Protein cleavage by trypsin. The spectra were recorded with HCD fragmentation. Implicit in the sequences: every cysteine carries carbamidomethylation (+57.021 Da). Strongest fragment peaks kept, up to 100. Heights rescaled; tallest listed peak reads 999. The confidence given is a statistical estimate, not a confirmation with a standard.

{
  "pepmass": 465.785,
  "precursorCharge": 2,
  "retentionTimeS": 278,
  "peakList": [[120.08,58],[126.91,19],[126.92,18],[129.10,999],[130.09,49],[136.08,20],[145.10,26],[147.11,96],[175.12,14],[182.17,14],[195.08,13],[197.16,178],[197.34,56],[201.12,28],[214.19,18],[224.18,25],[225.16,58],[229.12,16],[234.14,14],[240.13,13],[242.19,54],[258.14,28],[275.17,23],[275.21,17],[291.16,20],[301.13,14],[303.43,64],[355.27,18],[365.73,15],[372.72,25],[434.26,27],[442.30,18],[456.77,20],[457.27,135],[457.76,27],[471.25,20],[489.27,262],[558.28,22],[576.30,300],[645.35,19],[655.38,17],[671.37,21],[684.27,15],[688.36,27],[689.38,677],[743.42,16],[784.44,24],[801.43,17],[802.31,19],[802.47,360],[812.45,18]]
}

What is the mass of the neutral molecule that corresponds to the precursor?
Neutral mass = 2 × (m/z − 1.00728) = 929.555 Da.

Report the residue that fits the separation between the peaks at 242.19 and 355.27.
A residue mass of 113.08, that of leucine or isoleucine (L/I), matches the observed gap of 113.08.

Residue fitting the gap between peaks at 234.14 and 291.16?
The difference is 57.02, which corresponds to glycine (G), residue mass 57.02.

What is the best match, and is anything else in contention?
#1 KIISPTGSK - almost certain

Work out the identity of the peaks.
129.10 (y_1-H2O), 689.38 (y_7), 802.47 (y_8), 576.30 (y_6), 489.27 (y_5), 457.27 (precursor-NH3++), 147.11 (y_1), 225.16 (b_2-NH3), 242.19 (b_2), 130.09 (y_1-NH3), 201.12 (IS internal), 224.18 (b_2-H2O), 784.44 (b_8), 558.28 (y_6-H2O), 671.37 (y_7-H2O), 291.16 (y_3), 471.25 (y_5-H2O), 442.30 (b_4), 214.19 (a_2), 355.27 (b_3), 234.14 (y_2)

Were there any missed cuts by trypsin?
1 altogether: after K1.

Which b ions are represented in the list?
b2, b3, b4 and b8.

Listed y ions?
y1, y2, y3, y5, y6, y7 and y8.

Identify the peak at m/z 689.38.
Peak at m/z 689.38, assigned y_7: the last 7 residues (ISPTGSK), charge 1+.